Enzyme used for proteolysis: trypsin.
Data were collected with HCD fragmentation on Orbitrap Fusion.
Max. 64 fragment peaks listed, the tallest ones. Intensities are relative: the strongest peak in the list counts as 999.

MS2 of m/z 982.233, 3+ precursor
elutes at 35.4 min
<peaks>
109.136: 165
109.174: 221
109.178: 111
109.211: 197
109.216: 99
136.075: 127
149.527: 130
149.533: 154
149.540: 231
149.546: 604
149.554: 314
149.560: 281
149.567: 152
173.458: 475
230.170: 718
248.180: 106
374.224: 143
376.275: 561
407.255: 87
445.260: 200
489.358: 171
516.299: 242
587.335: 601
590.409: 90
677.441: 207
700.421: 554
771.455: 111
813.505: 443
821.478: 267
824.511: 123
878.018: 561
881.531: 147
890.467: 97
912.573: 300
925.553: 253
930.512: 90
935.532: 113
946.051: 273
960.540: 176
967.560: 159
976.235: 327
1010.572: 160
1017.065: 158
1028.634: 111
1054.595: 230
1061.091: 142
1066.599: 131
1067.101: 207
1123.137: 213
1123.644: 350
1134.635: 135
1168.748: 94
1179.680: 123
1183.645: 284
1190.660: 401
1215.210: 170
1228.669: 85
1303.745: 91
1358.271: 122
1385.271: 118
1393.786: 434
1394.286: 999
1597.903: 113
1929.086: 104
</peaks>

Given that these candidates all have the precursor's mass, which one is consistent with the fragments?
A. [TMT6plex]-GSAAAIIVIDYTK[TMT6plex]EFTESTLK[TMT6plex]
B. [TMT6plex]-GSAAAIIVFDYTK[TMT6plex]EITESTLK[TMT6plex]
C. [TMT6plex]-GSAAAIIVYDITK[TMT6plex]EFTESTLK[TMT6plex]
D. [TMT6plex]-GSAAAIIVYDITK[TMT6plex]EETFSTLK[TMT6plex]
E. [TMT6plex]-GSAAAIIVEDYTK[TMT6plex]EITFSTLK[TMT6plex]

Answer: D
Ion types: b and y; matched: 25 for A, 18 for B, 27 for C, 31 for D and 22 for E.

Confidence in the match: 99%
Ions assigned: immonium Y 136.075, cleaved tag 230.170, b_2 374.224, y_1 376.275, b_3 445.260, y_2 489.358, b_4 516.299, b_5 587.335, y_3 590.409, y_4 677.441, b_6 700.421, b_7 813.505, y_10^2 821.478, y_5 824.511, y_11^2 878.018, b_13^2 881.531, b_8 912.573, y_6 925.553, y_12^2 935.532, b_14^2 946.051, precursor-H2O^3 976.235, b_15^2 1010.572, y_13^2 1017.065, y_7 1054.595, b_16^2 1061.091, y_14^2 1066.599, y_14^2 M+1 1067.101, y_15^2 1123.137, y_15^2 M+1 1123.644, b_17^2 1134.635, y_16^2 1179.680, y_8 1183.645, b_10 1190.660, y_17^2 1215.210, b_19^2 1228.669, b_11 1303.745